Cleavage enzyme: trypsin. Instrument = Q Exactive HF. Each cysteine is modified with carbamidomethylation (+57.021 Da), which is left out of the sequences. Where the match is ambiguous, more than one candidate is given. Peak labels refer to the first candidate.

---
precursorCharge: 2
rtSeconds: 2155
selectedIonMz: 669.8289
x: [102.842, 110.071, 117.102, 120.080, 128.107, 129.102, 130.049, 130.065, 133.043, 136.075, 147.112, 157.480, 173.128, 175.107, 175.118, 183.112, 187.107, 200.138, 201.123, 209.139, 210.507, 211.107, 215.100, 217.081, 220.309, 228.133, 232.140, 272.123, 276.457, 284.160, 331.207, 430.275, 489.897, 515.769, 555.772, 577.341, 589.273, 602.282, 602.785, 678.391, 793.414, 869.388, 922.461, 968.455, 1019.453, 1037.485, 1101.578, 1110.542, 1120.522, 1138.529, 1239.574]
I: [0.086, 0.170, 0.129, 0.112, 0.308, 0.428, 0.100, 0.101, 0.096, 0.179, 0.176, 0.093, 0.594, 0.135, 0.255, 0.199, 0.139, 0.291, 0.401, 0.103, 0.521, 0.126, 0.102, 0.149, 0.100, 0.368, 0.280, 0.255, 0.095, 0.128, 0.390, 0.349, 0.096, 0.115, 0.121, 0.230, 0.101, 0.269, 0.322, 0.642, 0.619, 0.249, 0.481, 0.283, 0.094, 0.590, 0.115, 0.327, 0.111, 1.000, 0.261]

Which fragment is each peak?
y1+: 175.118
y2+: 232.140
y3+: 331.207
y4+: 430.275
y5+: 577.341
y6+: 678.391
y7+: 793.414
y8+: 922.461
y9+: 1037.485
y10+: 1138.529
y11+: 1239.574
b2+: 201.123
y10-H2O+: 1120.522
b2-H2O+: 183.112
b3-H2O+: 284.160
a2+: 173.128
internal TD: 217.081
imm(F): 120.080

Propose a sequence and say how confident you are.
* VTTDEDTFVVGR, 99%

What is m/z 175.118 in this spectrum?
m/z 175.118 is identified as y1+, representing the last residue (R), charge 1+.

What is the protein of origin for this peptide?
Uncharacterized protein LOC116294664 isoform X1 (LOC116294664, A0A6P8HZX9, Actinia tenebrosa), residues 171 to 182.

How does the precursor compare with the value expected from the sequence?
The expected m/z is 669.8304, making the error -2.3 ppm.